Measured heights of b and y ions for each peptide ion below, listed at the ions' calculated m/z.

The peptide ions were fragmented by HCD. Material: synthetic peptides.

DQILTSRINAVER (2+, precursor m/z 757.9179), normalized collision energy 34
175.119,428 y1
244.093,607 b2
357.177,214 b3
588.310,71 y5
636.375,36 y11(2+)
700.404,1000 y12(2+)
701.394,71 y6
1340.717,71 b12

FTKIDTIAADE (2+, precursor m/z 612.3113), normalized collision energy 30
148.060,1000 y1
249.123,60 b2
263.087,870 y2
334.124,130 y3
377.218,50 b3
405.162,100 y4
410.234,40 b7(2+)
445.753,80 b8(2+)
490.302,70 b4
605.329,100 b5
706.377,230 b6
819.461,270 b7
890.498,190 b8
961.535,110 b9
975.499,50 y9
1076.547,240 y10

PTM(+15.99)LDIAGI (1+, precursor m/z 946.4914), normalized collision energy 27
199.108,20 b2
260.160,10 y3
346.143,300 b3
459.227,260 b4
574.254,1000 b5
601.356,10 y6
687.338,440 b6
748.391,20 y7
758.375,360 b7
815.397,110 b8

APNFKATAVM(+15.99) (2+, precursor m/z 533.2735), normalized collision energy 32
166.053,1000 y1
169.097,90 b2
265.122,220 y2
283.140,50 b3
336.159,60 y3
430.208,70 b4
497.755,220 y9(2+)
558.303,80 b5
629.341,70 b6
636.339,80 y6
730.388,90 b7
783.407,160 y7
801.425,220 b8
897.450,240 y8
900.494,160 b9

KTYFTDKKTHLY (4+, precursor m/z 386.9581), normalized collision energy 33
182.081,1000 y1
221.127,250 y5(3+)
230.150,333 b2
295.165,472 y2
338.187,56 b8(3+)
393.213,583 b3
395.235,444 y6(2+)
432.224,389 y3
452.748,417 y7(2+)
455.250,111 b11(3+)
503.272,750 y8(2+)
533.272,305 y4
540.282,111 b4
557.301,194 b9(2+)
576.806,333 y9(2+)
658.338,56 y10(2+)
661.367,527 y5
789.462,222 y6
884.451,28 b7
904.489,167 y7
1005.536,56 y8

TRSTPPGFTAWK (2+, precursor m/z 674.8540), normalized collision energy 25
147.113,390 y1
258.156,80 b2
333.192,550 y2
345.188,30 b3
404.229,190 y3
446.236,160 b4
473.243,180 b9(2+)
505.277,160 y4
508.762,110 b10(2+)
601.801,130 b11(2+)
652.345,40 y5
697.363,70 b7
806.420,40 y7
844.431,140 b8
903.472,280 y8
945.479,160 b9
1016.516,1000 b10
1091.552,100 y10
1202.595,350 b11

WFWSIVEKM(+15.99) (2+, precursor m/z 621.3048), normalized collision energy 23
166.053,140 y1
294.148,120 y2
334.155,550 b2
423.191,130 y3
454.731,90 y7(2+)
520.234,160 b3
522.259,300 y4
528.265,20 y8(2+)
607.266,60 b4
635.343,140 y5
720.350,40 b5
722.375,460 y6
819.419,50 b6
908.455,1000 y7
948.461,30 b7
1055.523,110 y8
1076.556,50 b8

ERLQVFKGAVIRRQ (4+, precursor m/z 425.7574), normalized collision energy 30
147.076,674 y1
264.150,87 b4(2+)
286.151,109 b2
309.866,54 y8(3+)
336.219,185 y5(2+)
358.889,65 y9(3+)
371.738,43 y6(2+)
391.912,54 y10(3+)
399.235,196 b3
400.248,1000 y7(2+)
459.279,54 y3
464.296,924 y8(2+)
518.651,54 b13(3+)
524.327,43 y13(3+)
527.294,522 b4
537.830,880 y9(2+)
564.830,250 b10(2+)
587.364,207 y10(2+)
626.362,380 b5
773.430,141 b6

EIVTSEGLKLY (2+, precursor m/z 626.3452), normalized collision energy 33
182.081,350 y1
243.134,1000 b2
295.165,210 y2
342.202,140 b3
405.224,10 y7(2+)
423.260,520 y3
443.250,60 b4
455.748,30 y8(2+)
530.282,10 b5
536.344,70 y4
593.366,280 y5
716.346,50 b7
722.408,180 y6
809.440,460 y7
910.488,620 y8
1009.556,450 y9
1070.609,40 b10

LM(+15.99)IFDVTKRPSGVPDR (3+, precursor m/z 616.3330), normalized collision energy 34
175.119,330 y1
261.127,330 b2
374.211,60 b3
387.199,30 y3
442.241,30 y8(2+)
506.288,30 y9(2+)
543.289,20 y5
556.812,110 y10(2+)
606.346,360 y11(2+)
663.860,350 y12(2+)
727.373,120 y7
735.375,10 b6
737.394,790 y13(2+)
793.936,1000 y14(2+)
867.454,80 y15(2+)

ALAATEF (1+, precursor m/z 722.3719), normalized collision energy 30
185.128,270 b2
256.166,1000 b3
295.129,120 y2
327.203,610 b4
396.177,430 y3
428.250,660 b5
467.214,240 y4
538.251,220 y5
557.293,460 b6

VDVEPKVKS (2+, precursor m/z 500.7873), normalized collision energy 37
106.050,40 y1
215.103,650 b2
234.145,180 y2
279.684,60 y5(2+)
314.171,150 b3
333.213,130 y3
393.740,30 y7(2+)
443.214,30 b4
451.253,40 y8(2+)
461.308,80 y4
558.361,1000 y5
668.361,170 b6
687.404,140 y6
767.430,20 b7
786.472,160 y7
901.499,260 y8